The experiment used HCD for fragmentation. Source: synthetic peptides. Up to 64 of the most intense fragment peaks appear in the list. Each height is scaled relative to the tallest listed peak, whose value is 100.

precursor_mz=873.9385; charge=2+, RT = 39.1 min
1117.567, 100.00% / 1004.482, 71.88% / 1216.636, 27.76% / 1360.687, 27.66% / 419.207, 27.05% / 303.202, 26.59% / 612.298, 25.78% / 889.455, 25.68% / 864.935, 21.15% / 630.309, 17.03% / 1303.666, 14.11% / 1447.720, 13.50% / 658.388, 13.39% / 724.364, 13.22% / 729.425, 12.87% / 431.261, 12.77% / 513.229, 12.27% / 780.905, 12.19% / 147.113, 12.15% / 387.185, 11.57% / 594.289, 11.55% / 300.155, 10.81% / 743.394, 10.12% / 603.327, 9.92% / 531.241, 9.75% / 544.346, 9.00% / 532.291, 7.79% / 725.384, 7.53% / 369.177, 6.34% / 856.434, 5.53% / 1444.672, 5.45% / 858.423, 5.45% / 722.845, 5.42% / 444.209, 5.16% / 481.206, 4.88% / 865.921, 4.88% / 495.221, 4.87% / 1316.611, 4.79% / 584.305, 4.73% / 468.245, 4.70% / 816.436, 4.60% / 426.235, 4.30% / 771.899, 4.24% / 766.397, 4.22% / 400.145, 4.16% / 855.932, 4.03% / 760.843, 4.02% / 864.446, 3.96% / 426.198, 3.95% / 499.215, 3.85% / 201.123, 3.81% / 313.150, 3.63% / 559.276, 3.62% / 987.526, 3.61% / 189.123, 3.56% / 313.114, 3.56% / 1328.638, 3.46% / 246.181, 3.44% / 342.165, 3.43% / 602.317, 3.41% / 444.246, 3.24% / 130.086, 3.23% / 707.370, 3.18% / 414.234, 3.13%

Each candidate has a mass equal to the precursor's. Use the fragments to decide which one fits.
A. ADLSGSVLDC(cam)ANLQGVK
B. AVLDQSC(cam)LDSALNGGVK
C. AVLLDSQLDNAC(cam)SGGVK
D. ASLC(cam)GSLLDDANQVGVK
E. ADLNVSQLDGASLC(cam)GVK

Pick A, ADLSGSVLDC(cam)ANLQGVK. Matches among the b and y ions: 25 for A, 5 for B, 4 for C, 4 for D and 8 for E.

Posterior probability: 99%
Matched peaks:
  130.086 y1-NH3
  147.113 y1
  201.123 internal LS
  246.181 y2
  300.155 b3
  303.202 y3
  369.177 b4-H2O
  387.185 b4
  414.234 y4-NH3
  426.198 b5-H2O
  431.261 y4
  444.209 b5
  513.229 b6-H2O
  531.241 b6
  544.346 y5
  602.317 a7
  612.298 b7-H2O
  630.309 b7
  658.388 y6
  724.364 y14^2+
  725.384 b8-H2O
  729.425 y7
  743.394 b8
  771.899 y15-H2O^2+
  780.905 y15^2+
  858.423 b9
  864.935 prec-H2O^2+
  889.455 y8
  1004.482 y9
  1117.567 y10
  1216.636 y11
  1303.666 y12
  1316.611 b13
  1360.687 y13
  1444.672 b14
  1447.720 y14